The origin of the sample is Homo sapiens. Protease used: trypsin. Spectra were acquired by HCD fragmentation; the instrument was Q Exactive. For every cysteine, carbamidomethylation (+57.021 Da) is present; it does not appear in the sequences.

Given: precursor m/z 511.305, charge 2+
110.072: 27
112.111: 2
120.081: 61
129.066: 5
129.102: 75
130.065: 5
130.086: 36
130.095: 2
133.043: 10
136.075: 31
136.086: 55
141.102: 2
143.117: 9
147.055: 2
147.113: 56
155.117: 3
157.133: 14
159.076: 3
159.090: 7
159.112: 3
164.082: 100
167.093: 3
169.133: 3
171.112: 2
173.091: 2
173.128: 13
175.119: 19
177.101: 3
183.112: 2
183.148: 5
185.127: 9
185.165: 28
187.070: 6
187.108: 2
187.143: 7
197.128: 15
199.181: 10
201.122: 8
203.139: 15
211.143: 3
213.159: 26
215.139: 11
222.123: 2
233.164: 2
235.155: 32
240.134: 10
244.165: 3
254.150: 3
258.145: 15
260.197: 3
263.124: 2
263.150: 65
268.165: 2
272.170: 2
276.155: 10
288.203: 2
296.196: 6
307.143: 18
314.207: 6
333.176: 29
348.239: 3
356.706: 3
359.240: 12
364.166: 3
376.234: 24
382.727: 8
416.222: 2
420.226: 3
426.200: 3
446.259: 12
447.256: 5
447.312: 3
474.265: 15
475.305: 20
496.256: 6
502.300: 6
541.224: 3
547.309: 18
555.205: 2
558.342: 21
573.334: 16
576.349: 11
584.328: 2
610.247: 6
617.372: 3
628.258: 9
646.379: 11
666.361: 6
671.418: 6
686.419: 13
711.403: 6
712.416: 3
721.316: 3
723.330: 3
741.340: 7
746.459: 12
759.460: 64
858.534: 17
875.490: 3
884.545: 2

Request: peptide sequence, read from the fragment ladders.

The precursor ion at m/z 511.305 carries charge 2+, so its neutral mass is 1020.595 Da.

With water plus a proton (19.018) as the starting point, the y ladder from the C-terminus reads:
y1 147.113: +128.095 = K
y2 276.155: +129.042 = E
y3 333.176: +57.021 = G
y4 446.259: +113.083 = L/I
y5 547.309: +101.050 = T
y6 646.379: +99.070 = V
y7 759.460: +113.081 = L/I
y8 858.534: +99.074 = V
Delta (MH+ - last y): 163.07 = maybe Y

We read the b series from the N-terminus, starting from a proton (1.007):
b1 164.082: +163.075 = maybe Y
b2 263.150: +99.068 = V
b3 376.234: +113.084 = L/I
b4 475.305: +99.071 = V
b5 576.349: +101.044 = T
b7 746.459: +170.110 = perhaps A + V, or G + L/I (order unknown)
b8 875.490: +129.031 = E
Delta (MH+ - H2O - last b): 128.10 = K

What the steps support is [gap 163.075]VLVTLGEK; they leave the rest open. Read L as L or I.

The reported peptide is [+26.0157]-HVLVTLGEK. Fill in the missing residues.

163.075 Da is [+26.0157]-H, whose residues add up to 163.075.
Its calculated mass is 1020.597 Da, and the precursor gives 1020.595.

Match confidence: 85%
Assigned peaks: 110.07 imm. H | 129.10 y1-H2O | 130.09 y1-NH3 | 136.09 a1 | 143.12 internal LG-CO | 147.11 y1 | 159.08 internal GE-CO | 164.08 b1 | 171.11 internal LG | 173.13 internal VT-CO | 183.11 internal VT-H2O | 185.17 internal VL-CO | 187.07 internal GE | 187.14 internal TL-CO | 197.13 internal TL-H2O | 201.12 internal VT | 213.16 internal VL | 215.14 internal TL | 235.16 a2 | 258.15 y2-H2O | 263.15 b2 | 276.16 y2 | 296.20 internal LVT-H2O | 314.21 internal LVT | 333.18 y3 | 348.24 a3 | 376.23 b3 | 446.26 y4 | 475.31 b4 | 502.30 parent-H2O++ | 547.31 y5 | 558.34 b5-H2O | 576.35 b5 | 646.38 y6 | 671.42 b6-H2O | 746.46 b7 | 759.46 y7 | 858.53 y8 | 875.49 b8